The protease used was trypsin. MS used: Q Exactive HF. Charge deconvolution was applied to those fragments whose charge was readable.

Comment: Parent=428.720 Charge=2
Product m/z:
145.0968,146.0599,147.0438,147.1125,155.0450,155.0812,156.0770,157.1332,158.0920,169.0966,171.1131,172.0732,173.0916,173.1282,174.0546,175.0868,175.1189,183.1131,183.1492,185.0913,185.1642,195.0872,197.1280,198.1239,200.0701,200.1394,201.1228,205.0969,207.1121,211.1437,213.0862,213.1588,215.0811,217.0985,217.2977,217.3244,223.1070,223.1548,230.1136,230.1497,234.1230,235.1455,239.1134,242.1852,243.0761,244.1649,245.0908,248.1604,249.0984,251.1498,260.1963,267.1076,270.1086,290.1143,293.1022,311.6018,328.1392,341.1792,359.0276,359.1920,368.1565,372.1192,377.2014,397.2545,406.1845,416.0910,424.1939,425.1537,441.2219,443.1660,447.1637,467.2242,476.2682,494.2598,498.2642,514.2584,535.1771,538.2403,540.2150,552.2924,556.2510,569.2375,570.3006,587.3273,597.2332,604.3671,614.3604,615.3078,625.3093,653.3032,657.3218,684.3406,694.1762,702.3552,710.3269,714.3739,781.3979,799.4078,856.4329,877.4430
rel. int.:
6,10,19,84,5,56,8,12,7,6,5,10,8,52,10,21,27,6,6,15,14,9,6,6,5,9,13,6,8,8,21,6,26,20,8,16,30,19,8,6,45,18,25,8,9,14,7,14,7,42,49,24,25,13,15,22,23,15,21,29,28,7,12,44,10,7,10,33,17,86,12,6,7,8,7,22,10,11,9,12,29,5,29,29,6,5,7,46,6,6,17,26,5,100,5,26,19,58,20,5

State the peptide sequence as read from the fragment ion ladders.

Precursor record: m/z 428.720 | charge 2+ | neutral mass 855.425 Da.

Take water plus a proton (19.018) as the start and read the y series from the C-terminus:
y1 147.1125: +128.0947 = K
y2 260.1963: +113.0838 = L/I
y3 397.2545: +137.0582 = H
y4 587.3273: +190.0728 = W(+3.99)
y5 702.3552: +115.0279 = D
y6 799.4078: +97.0526 = P
Last y ion to MH+: 57.02 = G

b ions in order from the N-terminus, measured from a proton (1.007):
b2 155.0812: +154.0739 = a gap that could be G + P
b3 270.1086: +115.0274 = D
b(n) 710.3269: +440.2183 = an unread stretch
How far from the last b ion to MH+ minus water? 128.10 = K

The matching sequence is GPDW[Trp->Kynurenin]HLK, which has a calculated mass of 855.424 Da. Note that the steps do not separate L from I.

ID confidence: fairly high
Fragment matches:
  147.1125 y1
  155.0812 b2
  242.1852 y2-H2O
  260.1963 y2
  270.1086 b3
  397.2545 y3
  441.2219 int. W[Trp->Kynurenin]HL
  443.1660 int. DW[Trp->Kynurenin]H
  540.2150 int. PDW[Trp->Kynurenin]H
  556.2510 int. DW[Trp->Kynurenin]HL
  570.3006 y4-NH3
  587.3273 y4
  653.3032 int. PDW[Trp->Kynurenin]HL
  684.3406 y5-H2O
  702.3552 y5
  710.3269 b6
  781.3979 y6-H2O
  799.4078 y6
  856.4329 prec